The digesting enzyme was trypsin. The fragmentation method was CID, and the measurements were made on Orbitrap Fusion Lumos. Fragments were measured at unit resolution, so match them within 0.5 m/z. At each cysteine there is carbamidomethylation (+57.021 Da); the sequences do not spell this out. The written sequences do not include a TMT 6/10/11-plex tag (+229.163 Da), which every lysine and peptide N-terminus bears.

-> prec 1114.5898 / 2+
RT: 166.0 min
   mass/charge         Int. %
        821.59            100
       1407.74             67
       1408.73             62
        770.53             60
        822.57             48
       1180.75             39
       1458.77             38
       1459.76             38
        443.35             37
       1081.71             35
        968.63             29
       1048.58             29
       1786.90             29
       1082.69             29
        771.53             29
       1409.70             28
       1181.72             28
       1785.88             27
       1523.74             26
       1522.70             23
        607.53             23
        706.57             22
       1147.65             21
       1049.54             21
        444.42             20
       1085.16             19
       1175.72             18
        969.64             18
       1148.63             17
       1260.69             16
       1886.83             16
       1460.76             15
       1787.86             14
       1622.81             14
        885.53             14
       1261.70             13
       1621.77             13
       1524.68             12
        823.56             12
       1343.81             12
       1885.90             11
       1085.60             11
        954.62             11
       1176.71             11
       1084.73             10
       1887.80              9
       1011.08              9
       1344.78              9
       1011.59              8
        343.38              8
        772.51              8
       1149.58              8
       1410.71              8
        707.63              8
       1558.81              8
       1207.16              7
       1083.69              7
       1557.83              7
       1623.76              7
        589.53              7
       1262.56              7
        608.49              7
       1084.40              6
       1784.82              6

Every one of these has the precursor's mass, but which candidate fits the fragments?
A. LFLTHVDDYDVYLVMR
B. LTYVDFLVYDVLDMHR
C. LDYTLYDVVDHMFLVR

Answer: B
Matched b and y fragment ions: 3 for A, 23 for B and 3 for C.

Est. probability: 0.90
Interpreted peaks:
443.35	y3+
770.53	y6+
885.53	y7+
1048.58	y8+
1147.65	y9+
1260.69	y10+
1407.74	y11+
1522.70	y12+
1621.77	y13+
1784.82	y14+
1885.90	y15+
343.38	b1+
444.42	b2+
607.53	b3+
706.57	b4+
821.59	b5+
968.63	b6+
1081.71	b7+
1180.75	b8+
1343.81	b9+
1458.77	b10+
1557.83	b11+
589.53	b3-H2O+
608.49	b3+ M+1
707.63	b4+ M+1
771.53	y6+ M+1
822.57	b5+ M+1
969.64	b6+ M+1
1049.54	y8+ M+1
1082.69	b7+ M+1
1148.63	y9+ M+1
1181.72	b8+ M+1
1261.70	y10+ M+1
1344.78	b9+ M+1
1408.73	y11+ M+1
1459.76	b10+ M+1
1523.74	y12+ M+1
1558.81	b11+ M+1
1622.81	y13+ M+1
1886.83	y15+ M+1